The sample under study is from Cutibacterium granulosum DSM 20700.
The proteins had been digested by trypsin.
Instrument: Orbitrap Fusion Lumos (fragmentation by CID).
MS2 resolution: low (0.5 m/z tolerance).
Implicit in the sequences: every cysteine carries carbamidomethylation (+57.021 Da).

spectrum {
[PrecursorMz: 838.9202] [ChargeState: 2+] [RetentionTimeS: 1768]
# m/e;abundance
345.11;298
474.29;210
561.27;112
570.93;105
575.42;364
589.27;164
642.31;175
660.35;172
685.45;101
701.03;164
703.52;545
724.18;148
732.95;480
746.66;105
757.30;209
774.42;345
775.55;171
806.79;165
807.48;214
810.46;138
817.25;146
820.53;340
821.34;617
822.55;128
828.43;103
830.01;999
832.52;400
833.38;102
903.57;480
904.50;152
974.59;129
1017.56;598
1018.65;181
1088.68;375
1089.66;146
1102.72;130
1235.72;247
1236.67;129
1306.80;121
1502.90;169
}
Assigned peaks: 345.11 -> y3 +GLR | 474.29 -> y4 +E | 575.42 -> y5 +T | 703.52 -> y6 +Q | 832.52 -> y7 +E | 903.57 -> y8 +A | 1017.56 -> y9 +N | 1088.68 -> y10 +A | 1235.72 -> y11 +M(ox) | 1306.80 -> y12 +A | 732.95 -> y14++ +AS | 589.27 -> b6 | 660.35 -> b7 +A | 774.42 -> b8 +N | 974.59 -> b10 +AE | 1102.72 -> b11 +Q | 1502.90 -> b15 | 685.45 -> y6-H2O | 724.18 -> y14-H2O++ | 642.31 -> b7-H2O | 757.30 -> b8-NH3 | 828.43 -> b9-NH3 | 561.27 -> a6 | 830.01 -> precursor-H2O++ | 775.55 -> b8 M+1 | 833.38 -> y7 M+1 | 904.50 -> y8 M+1 | 1018.65 -> y9 M+1 | 1089.66 -> y10 M+1 | 1236.67 -> y11 M+1
Best candidate: VIASAM(ox)ANAEQTEGLR (confidence 0.99)
Cleavages seen: 12 of 15
Protein match: Large ribosomal subunit protein uL22 (rplV, U1G9Q9)
Residues: 68-83
Species: Cutibacterium granulosum
Observed mass: 1675.826 Da
Order not fixed by the main ion series: V1-I2, A3-S4, G14-L15